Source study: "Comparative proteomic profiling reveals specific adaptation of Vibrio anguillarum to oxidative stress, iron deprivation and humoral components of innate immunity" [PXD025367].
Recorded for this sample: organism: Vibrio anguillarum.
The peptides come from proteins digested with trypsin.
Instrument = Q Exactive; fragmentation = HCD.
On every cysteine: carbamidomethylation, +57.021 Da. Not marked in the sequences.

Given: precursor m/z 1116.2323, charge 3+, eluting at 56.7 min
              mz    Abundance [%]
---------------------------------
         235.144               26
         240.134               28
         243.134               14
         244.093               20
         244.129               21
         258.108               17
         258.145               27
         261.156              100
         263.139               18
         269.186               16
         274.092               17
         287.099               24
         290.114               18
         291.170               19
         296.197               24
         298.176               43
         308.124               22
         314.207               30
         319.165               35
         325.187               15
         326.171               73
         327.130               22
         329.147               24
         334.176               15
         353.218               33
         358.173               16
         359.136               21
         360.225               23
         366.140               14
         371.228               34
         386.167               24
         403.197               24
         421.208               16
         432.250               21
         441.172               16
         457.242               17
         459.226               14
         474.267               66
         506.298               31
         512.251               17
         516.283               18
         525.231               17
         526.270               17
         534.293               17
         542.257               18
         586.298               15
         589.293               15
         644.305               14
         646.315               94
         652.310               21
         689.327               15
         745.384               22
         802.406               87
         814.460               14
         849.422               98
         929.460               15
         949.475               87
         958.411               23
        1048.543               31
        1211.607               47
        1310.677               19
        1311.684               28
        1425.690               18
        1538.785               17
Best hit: SLLGYSTSALDQTDDKLLDVYVFGVGDNVNK
Estimated probability: 0.99
PTMs: none | Theoretical neutral mass: 3345.6616 Da | Precursor mass error: +4.0 ppm | Intensity explained: 60% | Bond coverage: 16 of 30 | Measured neutral mass: 3345.675 Da | Order not shown by the fragments: S1-L3, S6-L17, N30-K31
Fragment annotation: y(2) = 261.156 | y(6) = 646.315 | y(9) = 949.475 | y(8) = 802.406 | y(4) = 474.267 | y(11) = 1211.607 | b(4) = 371.228 | b(4)-H2O = 353.218 | a(5) = 506.298 | y(10) = 1048.543 | b(3) = 314.207 | y(12)+i = 1311.684 | int(VY-CO) = 235.144 | int(DNV) = 329.147 | b(3)-H2O = 296.197 | int(VGDN) = 386.167 | int(GDN) = 287.099 | y(3) = 360.225 | int(GYS) = 308.124 | y(7) = 745.384 | y(2)-NH3 = 244.129 | int(DQ) = 244.093 | y(12) = 1310.677 | int(GYS-H2O) = 290.114 | b(5)-H2O = 516.283 | int(VY) = 263.139 | y(13) = 1425.690 | y(4)-NH3 = 457.242 | b(5) = 534.293 | y(14) = 1538.785 | int(LGYS) = 421.208 | y(5) = 589.293 | int(LGY) = 334.176